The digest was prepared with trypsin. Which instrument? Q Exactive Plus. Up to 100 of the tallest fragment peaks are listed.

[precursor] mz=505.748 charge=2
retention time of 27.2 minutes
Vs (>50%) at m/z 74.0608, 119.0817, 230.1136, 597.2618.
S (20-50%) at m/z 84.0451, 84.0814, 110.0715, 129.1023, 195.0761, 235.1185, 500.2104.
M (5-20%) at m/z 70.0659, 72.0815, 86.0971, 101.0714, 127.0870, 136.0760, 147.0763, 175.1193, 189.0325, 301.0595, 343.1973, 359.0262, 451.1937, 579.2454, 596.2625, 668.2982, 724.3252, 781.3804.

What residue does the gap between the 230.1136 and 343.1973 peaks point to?
The difference is 113.0837, which corresponds to leucine or isoleucine (L/I), residue mass 113.0841.

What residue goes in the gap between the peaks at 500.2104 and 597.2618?
A difference of 97.0514 is observed; it matches proline (P), residue mass 97.0528.

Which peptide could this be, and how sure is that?
TQLAPHSEQ
Probability correct: 0.99

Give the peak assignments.
| m/z | ion |
|---|---|
| 70.07 | immonium P |
| 74.06 | a(1)+ |
| 84.05 | immonium E-H2O |
| 86.10 | immonium L/I |
| 101.07 | immonium Q |
| 110.07 | immonium H |
| 147.08 | y(1)+ |
| 230.11 | b(2)+ |
| 235.12 | internal-PH |
| 343.20 | b(3)+ |
| 451.19 | internal-PHSE |
| 500.21 | y(4)+ |
| 597.26 | y(5)+ |
| 668.30 | y(6)+ |
| 781.38 | y(7)+ |

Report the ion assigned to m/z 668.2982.
mz=668.2982; ion=y(6)+; description=the last 6 residues (APHSEQ), charge 1+

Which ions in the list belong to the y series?
y1, y4, y5, y6 and y7.

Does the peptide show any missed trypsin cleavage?
No, none.